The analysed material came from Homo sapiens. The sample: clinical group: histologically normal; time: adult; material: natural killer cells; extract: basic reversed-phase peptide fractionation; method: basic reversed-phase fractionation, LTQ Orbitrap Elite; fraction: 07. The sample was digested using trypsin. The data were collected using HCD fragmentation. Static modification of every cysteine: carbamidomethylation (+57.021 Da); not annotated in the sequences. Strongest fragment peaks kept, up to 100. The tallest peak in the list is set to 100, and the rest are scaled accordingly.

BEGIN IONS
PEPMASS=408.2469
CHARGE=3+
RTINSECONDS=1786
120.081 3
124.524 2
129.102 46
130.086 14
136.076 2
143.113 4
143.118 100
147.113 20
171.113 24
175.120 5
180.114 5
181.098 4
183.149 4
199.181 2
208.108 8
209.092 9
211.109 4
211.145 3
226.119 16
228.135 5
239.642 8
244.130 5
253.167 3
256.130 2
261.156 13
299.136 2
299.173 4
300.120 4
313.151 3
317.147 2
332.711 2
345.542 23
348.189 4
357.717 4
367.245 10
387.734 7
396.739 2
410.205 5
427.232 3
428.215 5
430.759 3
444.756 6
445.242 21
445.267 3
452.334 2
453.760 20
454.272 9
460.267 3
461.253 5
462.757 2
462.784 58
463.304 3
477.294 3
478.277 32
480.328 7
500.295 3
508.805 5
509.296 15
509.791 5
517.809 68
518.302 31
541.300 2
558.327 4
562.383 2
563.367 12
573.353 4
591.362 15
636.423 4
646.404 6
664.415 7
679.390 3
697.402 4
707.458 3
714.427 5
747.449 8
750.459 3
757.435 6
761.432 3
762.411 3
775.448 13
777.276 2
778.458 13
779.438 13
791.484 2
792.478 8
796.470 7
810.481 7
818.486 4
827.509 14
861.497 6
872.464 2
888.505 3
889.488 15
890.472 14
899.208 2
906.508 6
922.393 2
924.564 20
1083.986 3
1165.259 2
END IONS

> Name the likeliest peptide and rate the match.
AVQPLRLPSNK [0.99]

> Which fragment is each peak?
{"a2": 143.118, "y9-H2O++": 517.809, "y8++": 462.784, "y1-H2O": 129.102, "y9-NH3++": 518.302, "b2": 171.113, "y4": 445.242, "y1": 147.113, "y8": 924.564, "internal QP": 226.119, "y7": 827.509, "y1-NH3": 130.086, "y2": 261.156, "internal PLR": 367.245, "y8-NH3++": 454.272, "internal PLRLPS": 664.415, "internal PLRL": 480.328, "y7-NH3": 810.481, "y6": 714.427, "internal VQ": 228.135, "y4-NH3": 428.215, "y2-NH3": 244.130, "y3": 348.189, "y6-NH3": 697.402, "internal PL-CO": 183.149, "y6++": 357.717, "y5": 558.327, "b3": 299.173, "y4-H2O": 427.232, "internal PL": 211.145, "internal PSN": 299.136, "y5-NH3": 541.300}

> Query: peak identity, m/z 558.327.
The signal at m/z 558.327 corresponds to y5, namely the last 5 residues (LPSNK), charge 1+.